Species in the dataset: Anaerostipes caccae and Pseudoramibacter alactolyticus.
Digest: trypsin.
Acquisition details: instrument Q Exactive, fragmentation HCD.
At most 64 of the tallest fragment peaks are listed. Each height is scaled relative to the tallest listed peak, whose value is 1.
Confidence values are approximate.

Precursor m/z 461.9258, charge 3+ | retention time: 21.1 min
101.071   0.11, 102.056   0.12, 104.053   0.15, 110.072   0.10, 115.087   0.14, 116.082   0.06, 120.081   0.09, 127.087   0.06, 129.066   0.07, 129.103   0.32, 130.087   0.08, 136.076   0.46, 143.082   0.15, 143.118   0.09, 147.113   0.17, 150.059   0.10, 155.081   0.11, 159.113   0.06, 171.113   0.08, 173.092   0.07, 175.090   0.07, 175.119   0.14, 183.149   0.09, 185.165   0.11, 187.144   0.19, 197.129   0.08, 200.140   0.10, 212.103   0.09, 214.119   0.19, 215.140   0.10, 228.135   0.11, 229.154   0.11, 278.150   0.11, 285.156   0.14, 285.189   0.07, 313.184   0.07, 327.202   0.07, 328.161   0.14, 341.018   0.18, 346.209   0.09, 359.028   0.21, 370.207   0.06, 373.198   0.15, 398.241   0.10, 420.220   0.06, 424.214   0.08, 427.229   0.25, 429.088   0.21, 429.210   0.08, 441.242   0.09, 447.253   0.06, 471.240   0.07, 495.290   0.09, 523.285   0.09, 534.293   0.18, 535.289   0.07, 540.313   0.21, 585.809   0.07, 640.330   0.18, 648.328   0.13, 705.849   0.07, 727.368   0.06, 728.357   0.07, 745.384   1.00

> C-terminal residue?
The residue is lysine (K).

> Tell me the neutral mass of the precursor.
It comes to 1382.756 Da, via (m/z − 1.00728) × 3.

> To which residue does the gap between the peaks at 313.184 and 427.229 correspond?
The residue mass of asparagine (N) is 114.043, which matches the gap of 114.045.

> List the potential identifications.
AAAVNIVPNSTGAAK (0.99)

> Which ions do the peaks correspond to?
a2 115.087
y1-H2O 129.103
y1-NH3 130.087
b2 143.082
y1 147.113
y2-H2O 200.140
b3 214.119
internal AVN 285.156
b4 313.184
internal VNI 327.202
y4 346.209
y8^2+ 373.198
internal AVNI 398.241
b5 427.229
y5 447.253
b6-NH3 523.285
y6 534.293
b6 540.313
y7 648.328
y8-H2O 727.368
y8-NH3 728.357
y8 745.384

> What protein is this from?
Glyceraldehyde-3-phosphate dehydrogenase (gap, B0MGD3, Anaerostipes caccae), residues 219 to 233.

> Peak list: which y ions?
y1, y4, y5, y6, y7 and y8.

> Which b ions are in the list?
b2, b3, b4, b5 and b6.

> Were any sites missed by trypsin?
No missed cleavages.